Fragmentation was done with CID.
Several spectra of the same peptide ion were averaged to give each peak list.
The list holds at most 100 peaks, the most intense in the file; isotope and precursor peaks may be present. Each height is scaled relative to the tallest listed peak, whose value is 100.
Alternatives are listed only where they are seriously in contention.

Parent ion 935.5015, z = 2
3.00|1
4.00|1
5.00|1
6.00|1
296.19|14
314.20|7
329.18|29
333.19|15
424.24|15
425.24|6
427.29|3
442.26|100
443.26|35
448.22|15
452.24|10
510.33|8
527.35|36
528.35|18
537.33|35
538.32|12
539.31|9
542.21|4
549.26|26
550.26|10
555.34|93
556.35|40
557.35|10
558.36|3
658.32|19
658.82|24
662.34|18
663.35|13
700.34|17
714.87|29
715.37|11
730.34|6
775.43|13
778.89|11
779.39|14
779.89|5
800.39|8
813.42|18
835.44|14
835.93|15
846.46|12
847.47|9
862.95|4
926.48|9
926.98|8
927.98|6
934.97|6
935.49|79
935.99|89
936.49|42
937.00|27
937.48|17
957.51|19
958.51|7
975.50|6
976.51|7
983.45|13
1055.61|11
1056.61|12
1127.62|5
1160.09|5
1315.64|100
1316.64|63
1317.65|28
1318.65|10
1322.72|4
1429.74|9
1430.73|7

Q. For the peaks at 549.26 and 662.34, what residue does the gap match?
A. The spacing comes out at 113.08. That corresponds to leucine or isoleucine (L/I), residue mass 113.08.

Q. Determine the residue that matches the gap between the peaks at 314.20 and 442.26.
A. A gap of 128.06 fits glutamine (Q), residue mass 128.06.

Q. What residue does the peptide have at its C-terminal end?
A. Lysine [K].

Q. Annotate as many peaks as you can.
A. y2 +WK 333.19, y3 +D 448.22, y4 +T 549.26, y5 +L 662.34, y6 +L 775.43, y7 +A 846.46, y8 +E 975.50, y11 +PQD 1315.64, y11^2 658.32, y12^2 +L 714.87, y13^2 +Q 778.89, y14^2 +I 835.44, b3 +ISI 314.20, b4 +Q 442.26, b5 +L 555.34, y8-H2O 957.51, b3-H2O 296.19, b4-H2O 424.24, b4-NH3 425.24, b5-H2O 537.33, b5-NH3 538.32, a5 527.35, parent-H2O^2 926.48, parent^2 935.49, int. SIQ 329.18, b4 M+1 443.26, a5 M+1 528.35, y4 M+1 550.26, b5 M+1 556.35, b5 M+2 557.35, b5 M+3 558.36, y11^2 M+1 658.82, y5 M+1 663.35, y12^2 M+1 715.37, y13^2 M+1 779.39, y13^2 M+2 779.89, y14^2 M+1 835.93, y7 M+1 847.47, parent-H2O^2 M+1 926.98, parent^2 M+1 935.99, parent^2 M+2 936.49, parent^2 M+3 937.00, y8-H2O M+1 958.51, y8 M+1 976.51, y11 M+1 1316.64, y11 M+2 1317.65, y11 M+3 1318.65

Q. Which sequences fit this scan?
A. ISIQLPQDEALLTDWK (99%)

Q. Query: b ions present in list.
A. b3, b4 and b5.

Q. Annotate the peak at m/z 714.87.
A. The peak at m/z 714.87 is y12^2: the last 12 residues (LPQDEALLTDWK), charge 2+.